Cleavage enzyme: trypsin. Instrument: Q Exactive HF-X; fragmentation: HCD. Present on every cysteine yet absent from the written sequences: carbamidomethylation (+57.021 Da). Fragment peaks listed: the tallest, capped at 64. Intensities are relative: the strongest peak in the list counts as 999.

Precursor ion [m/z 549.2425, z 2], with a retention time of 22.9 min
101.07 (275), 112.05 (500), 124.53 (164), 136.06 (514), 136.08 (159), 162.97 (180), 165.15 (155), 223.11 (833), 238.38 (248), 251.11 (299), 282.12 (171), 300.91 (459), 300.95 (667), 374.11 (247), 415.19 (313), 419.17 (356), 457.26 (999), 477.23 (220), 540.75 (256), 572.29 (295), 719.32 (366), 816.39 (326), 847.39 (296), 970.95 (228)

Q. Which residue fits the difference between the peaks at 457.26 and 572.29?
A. A residue mass of 115.03, that of aspartate (D), matches the observed gap of 115.03.

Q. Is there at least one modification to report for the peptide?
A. Yes (oxidation on M4).

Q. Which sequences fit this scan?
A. SYQM(ox)DPANR
Assignment confidence: fairly confident, 90%

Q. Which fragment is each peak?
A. 101.07 is imm Q | 136.08 is imm Y | 223.11 is a2 | 251.11 is b2 | 415.19 is y7-H2O 2+ | 457.26 is y4 | 572.29 is y5 | 719.32 is y6 | 847.39 is y7